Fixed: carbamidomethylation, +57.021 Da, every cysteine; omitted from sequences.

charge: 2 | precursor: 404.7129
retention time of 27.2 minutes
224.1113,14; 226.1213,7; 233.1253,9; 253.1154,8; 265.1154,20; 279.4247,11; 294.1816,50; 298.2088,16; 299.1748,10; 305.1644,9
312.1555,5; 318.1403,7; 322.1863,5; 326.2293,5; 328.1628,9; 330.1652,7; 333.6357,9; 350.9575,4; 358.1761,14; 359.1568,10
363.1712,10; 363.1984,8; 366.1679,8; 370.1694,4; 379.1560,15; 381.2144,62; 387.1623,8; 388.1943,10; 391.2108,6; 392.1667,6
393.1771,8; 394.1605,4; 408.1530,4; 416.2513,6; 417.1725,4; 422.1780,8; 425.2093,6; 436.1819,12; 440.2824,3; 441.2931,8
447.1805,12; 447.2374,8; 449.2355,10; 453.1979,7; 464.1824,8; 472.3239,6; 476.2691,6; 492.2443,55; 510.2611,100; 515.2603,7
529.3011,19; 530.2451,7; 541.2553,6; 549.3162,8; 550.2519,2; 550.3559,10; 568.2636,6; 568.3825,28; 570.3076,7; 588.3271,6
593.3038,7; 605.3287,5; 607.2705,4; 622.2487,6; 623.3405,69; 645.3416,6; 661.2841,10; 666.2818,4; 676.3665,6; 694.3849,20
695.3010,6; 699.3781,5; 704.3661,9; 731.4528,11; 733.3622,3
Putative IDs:
#1 NALESFK (near certain, 99%)
Molecular formula: C36H57N9O12; Precursor mass error: -1.8 ppm; Matched intensity: 42%; Measured neutral mass: 807.411 Da; Order not fixed by the main ion series: F6-K7
Interpreted peaks: 294.18: y2, 299.17: b3, 363.20: y3-H2O, 381.21: y3, 492.24: y4-H2O, 510.26: y4, 605.33: y5-H2O, 623.34: y5, 676.37: y6-H2O, 694.38: y6

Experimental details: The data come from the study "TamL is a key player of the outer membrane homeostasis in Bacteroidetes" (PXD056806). The sample analysed here came from Flavobacterium johnsoniae. Sample conditions: medium: CYE medium. The peptides come from proteins digested with trypsin. Spectra from timsTOF Pro.